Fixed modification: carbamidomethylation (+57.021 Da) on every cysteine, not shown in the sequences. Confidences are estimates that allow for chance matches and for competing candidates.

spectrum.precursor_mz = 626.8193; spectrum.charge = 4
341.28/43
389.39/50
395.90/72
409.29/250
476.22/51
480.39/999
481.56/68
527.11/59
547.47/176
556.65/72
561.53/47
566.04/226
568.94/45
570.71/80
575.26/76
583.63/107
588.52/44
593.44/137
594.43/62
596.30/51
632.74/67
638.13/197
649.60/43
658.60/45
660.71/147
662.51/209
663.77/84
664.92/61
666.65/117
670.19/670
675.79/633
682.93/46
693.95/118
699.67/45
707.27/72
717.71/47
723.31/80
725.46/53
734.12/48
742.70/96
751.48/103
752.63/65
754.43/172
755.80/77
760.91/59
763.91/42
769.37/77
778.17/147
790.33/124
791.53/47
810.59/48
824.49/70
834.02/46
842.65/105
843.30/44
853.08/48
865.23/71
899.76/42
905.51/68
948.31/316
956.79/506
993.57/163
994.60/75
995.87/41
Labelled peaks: 409.29 [y3 +AYR] | 480.39 [y4 +A] | 593.44 [y5 +L] | 742.70 [b12 2+] | 778.17 [b13 2+ +A] | 842.65 [b14 2+ +E] | 956.79 [b16 2+ +NN] | 638.13 [b16 3+] | 675.79 [b17 3+ +L] | 723.31 [b19 3+ +AA] | 725.46 [b6-NH3] | 481.56 [y4 M+1] | 594.43 [y5 M+1]
Putative IDs: {"QKLQDETNQRLEAENNLAAYR": "99%"}
Modified residues: none; Monoisotopic mass: 2503.2415 Da; Precursor error: +2.6 ppm; Intensity explained: 41%; Cleavages seen: 7 of 20; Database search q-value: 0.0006; From protein: Glial fibrillary acidic protein (GFAP, Q28115); Precursor neutral mass: 2503.248 Da; Residues whose order the peaks leave open: Q1-E12, Y20-R21

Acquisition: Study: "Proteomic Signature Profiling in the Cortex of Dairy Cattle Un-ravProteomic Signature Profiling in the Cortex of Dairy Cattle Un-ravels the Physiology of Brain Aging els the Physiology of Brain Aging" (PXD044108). Source organism: Bos taurus. Experimental condition: material: brain cortex; health: healthy; treatment: aged (16-24 years). Protease for the digest: trypsin. Peptides were fragmented with CID and the spectra were recorded on LTQ Orbitrap. MS2 resolution: low (0.5 m/z tolerance).